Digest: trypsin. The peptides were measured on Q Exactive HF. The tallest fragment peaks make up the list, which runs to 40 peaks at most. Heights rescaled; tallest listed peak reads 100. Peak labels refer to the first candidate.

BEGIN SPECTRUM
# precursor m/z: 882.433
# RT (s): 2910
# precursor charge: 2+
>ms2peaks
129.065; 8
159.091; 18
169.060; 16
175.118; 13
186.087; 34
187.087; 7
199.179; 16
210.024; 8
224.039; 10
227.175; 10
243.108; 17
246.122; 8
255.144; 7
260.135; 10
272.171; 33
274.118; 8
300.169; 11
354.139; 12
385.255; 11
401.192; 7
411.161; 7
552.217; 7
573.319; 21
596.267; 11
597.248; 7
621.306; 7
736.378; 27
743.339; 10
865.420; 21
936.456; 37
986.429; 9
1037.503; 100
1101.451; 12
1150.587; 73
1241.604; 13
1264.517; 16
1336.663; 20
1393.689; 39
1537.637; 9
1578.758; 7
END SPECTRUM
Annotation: 175.12 [y1 +R], 272.17 [y2 +P], 385.26 [y3 +L], 573.32 [y5 +GM], 736.38 [y6 +Y], 865.42 [y7 +E], 936.46 [y8 +A], 1037.50 [y9 +T], 1150.59 [y10 +I], 1336.66 [y11 +W], 1393.69 [y12 +G], 1578.76 [y14 +GQ], 186.09 [b2 +GQ], 243.11 [b3 +G], 255.14 [y2-NH3], 169.06 [b2-NH3], 354.14 [b4-NH3], 411.16 [b5-NH3], 300.17 [int(WI)], 159.09 [immonium W]
Assignment: GQGQGWITAEYGMLPR
Match probability: 75%
Alternative assignments: GQGQGWLTAEYGMLPR 25%
Leucine and isoleucine cannot be told apart here.
Neutral mass: 1762.851 Da